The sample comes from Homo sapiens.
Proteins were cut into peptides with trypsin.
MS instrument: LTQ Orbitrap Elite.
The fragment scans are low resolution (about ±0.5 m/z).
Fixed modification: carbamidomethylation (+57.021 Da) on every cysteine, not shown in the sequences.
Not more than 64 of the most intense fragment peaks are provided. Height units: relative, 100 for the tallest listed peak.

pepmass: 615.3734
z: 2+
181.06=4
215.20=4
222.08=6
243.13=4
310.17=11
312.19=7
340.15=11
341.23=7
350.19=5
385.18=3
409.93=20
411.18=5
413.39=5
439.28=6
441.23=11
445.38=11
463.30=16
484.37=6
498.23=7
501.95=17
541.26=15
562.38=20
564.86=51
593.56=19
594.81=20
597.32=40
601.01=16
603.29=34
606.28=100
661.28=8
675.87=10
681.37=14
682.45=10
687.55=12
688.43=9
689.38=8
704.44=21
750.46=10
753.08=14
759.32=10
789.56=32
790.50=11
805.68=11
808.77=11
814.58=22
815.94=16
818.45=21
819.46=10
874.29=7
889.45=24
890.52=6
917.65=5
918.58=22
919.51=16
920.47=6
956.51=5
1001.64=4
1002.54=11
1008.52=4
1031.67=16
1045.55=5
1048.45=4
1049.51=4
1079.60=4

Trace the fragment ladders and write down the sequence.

The precursor has m/z 615.3734 and charge 2+, which gives a neutral mass of 1228.732 Da.

y-ion ladder, read starting at the C-terminus, from H2O plus a proton (19.018):
y ion 222.08: +203.06 = unidentified residues
y ion 350.19: +128.11 = K/Q
y ion 463.30: +113.11 = L/I
y ion 562.38: +99.08 = V
y ion 789.56: +227.18 = a gap that could be A + R, or K/Q + V, or L/I + N
y ion 918.58: +129.02 = E
y ion 1031.67: +113.09 = L/I
Gap from the last y ion to MH+: 198.07 = a gap that could be P + T, or V + V

b ladder from the N-terminus, baseline proton = 1.007:
b ion 312.19: +311.18 = unidentified residues
b ion 441.23: +129.04 = E
b ion 1008.52: +567.29 = unidentified residues
b ion 1079.60: +71.08 = A
How far from the last b ion to MH+ minus water? 132.13 = unidentified residues

Reading, N- to C-terminus: <gap 198.07>LE<gap 227.18>VL(K/Q)A<gap 132.13> (unresolved stretches are given as masses). Each L may be isoleucine.

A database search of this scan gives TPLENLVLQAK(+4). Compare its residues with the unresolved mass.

Gap 198.07 -> TP (198.100)
Gap 227.18 -> NL (227.127)
Gap 132.13 -> K(+4) (132.120)
Its calculated mass is 1228.733 Da, and the precursor gives 1228.732.

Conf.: 99%
Annotation:
181.06,b2-H2O
222.08,y2
312.19,b3
350.19,y3
413.39,a4
441.23,b4
445.38,y4-H2O
463.30,y4
562.38,y5
564.86,y10²⁺
606.28,parent-H2O²⁺
750.46,b7-NH3
789.56,y7
790.50,y7 iso1
918.58,y8
919.51,y8 iso1
1008.52,b9
1031.67,y9
1079.60,b10